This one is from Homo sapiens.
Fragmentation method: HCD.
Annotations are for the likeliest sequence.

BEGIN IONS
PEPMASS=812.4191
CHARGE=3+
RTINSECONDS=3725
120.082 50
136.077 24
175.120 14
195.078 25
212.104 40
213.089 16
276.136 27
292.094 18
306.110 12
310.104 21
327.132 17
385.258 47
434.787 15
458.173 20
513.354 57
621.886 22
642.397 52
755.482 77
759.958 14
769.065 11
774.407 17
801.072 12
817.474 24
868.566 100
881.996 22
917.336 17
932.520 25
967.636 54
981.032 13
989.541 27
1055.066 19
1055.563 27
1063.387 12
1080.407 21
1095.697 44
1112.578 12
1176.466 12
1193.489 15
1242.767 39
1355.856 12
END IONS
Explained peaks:
- y7, 868.566
- y6, 755.482
- y4, 513.354
- y8, 967.636
- y5, 642.397
- Imm-F, 120.082
- y3, 385.258
- y9, 1095.697
- b2, 212.104
- y10, 1242.767
- internal FQ, 276.136
- y17++ isotope, 1055.563
- y16++, 989.541
- y15++, 932.520
- b2-NH3, 195.078
- Imm-Y, 136.077
- y13++, 817.474
- y10++, 621.886
- y14++, 881.996
- b3-NH3, 310.104
- b9, 1080.407
- b4, 458.173
- y17++, 1055.066
- y19+++, 774.407
- b3, 327.132
- b8, 917.336
- internal PD, 213.089
- b10, 1193.489
- y7++, 434.787
- y12++, 759.958
- y1, 175.120
- y16-NH3++, 981.032
- b10-NH3, 1176.466
- y11, 1355.856
- y18++, 1112.578
Interpretation: NPDMNTEDYLFQVILEKPIR
Conf.: very likely, 95%
PTMs: none
Formula: C109H171N27O34S
Calculated monoisotopic mass: 2434.2202 Da
Error: +6.2 ppm
Explained intensity: 94%
From protein: Protein kinase C zeta type (PRKCZ, Q05513)
Protein positions: 457-476
Order not fixed by the main ion series: P18-I19